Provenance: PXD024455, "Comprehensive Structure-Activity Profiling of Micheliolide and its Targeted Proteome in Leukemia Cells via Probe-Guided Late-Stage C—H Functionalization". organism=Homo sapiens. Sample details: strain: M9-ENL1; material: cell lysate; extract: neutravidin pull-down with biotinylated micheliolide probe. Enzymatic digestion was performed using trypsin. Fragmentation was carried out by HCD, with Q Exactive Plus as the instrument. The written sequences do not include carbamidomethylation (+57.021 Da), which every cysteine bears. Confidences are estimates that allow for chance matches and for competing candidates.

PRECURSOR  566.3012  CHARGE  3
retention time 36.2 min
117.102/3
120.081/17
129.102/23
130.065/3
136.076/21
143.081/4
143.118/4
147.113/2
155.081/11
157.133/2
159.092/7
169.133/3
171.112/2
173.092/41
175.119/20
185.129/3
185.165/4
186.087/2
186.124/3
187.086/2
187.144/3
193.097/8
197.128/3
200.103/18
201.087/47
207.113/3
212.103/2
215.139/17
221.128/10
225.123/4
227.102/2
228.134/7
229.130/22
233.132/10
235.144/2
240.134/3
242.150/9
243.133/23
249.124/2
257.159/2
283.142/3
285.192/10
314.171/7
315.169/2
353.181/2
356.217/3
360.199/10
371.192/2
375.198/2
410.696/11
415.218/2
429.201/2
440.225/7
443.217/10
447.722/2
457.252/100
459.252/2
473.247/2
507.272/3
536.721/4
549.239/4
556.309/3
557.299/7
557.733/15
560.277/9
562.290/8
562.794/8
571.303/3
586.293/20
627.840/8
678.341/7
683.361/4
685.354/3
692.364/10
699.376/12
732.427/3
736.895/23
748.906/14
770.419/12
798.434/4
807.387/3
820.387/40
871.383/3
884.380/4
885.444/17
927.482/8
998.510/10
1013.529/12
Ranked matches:
1. AELEIQKDALEPGQR	99%
Formula: C72H121N21O26
Calculated mass: 1695.8792 Da
Mass error: +1.5 ppm
Intensity explained: 60%
Bond coverage: 12 of 14
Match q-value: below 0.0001
Protein: Adenine phosphoribosyltransferase (APRT, P07741)
Residues: 108-122
Taxon: Homo sapiens
Measured neutral mass: 1695.882 Da
Order taken from the database: A1-E2, G13-Q14
Interpreted peaks: internal-PG 155.081; internal-AL-CO 157.133; a2 173.092; y1 175.119; internal-AL 185.129; internal-GQ 186.087; b2 201.087; internal-EL-CO 215.139; internal-EL-H2O 225.123; internal-EP 227.102; y4(2+) 229.130; internal-IQ 242.150; internal-EL 243.133; internal-QK 257.159; internal-PGQ 283.142; b3 314.171; internal-EIQ-H2O 353.181; internal-LEI 356.217; y3 360.199; internal-EIQ 371.192; a4 415.218; y4-NH3 440.225; b4 443.217; y4 457.252; y9(2+) 507.272; b10(2+) 556.309; y10-H2O(2+) 562.290; y10-NH3(2+) 562.794; y10(2+) 571.303; y5 586.293; y11(2+) 627.840; y12-H2O(2+) 683.361; y12(2+) 692.364; y6 699.376; y13(2+) 748.906; y7 770.419; y8 885.444; b8 927.482; b9 998.510; y9 1013.529